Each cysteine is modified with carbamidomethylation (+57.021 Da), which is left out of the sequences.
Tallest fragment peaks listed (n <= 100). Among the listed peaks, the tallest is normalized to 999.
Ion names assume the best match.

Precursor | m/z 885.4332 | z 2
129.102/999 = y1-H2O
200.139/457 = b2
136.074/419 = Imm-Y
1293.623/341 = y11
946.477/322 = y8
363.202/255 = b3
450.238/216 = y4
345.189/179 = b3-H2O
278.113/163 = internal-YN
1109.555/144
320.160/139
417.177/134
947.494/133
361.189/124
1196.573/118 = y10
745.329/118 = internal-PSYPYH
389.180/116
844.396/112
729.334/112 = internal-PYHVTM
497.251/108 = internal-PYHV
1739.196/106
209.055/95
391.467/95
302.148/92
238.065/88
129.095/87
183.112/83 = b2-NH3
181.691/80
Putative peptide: AKYNPSYPYHVTMAK - very high
Chemical formula: C82H120N20O22S
Theoretical neutral mass: 1768.8607 Da
Mass error: -5.0 ppm
Bond coverage: 6 of 14
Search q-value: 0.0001
Observed mass: 1768.852 Da
Order taken from the database: A1-K2, S6-Y7, P8-V11, T12-K15

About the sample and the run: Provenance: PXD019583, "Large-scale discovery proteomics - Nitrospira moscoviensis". Sample: Nitrospira moscoviensis. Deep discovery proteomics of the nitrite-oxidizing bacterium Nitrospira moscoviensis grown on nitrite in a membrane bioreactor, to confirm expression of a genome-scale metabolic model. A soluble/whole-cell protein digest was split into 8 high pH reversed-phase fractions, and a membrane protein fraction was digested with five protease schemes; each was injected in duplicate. Conditions of this sample: run type: fraction series; strain: M-1; genome: NZ_CP011801.1; material: cells; medium: NOB mineral salts medium with nitrite; setting: membrane bioreactor, steady state; extract: soluble protein fraction, high pH reversed-phase fractionated; fraction: high pH fraction 4. Cleavage enzyme: trypsin. These spectra were measured on Q Exactive.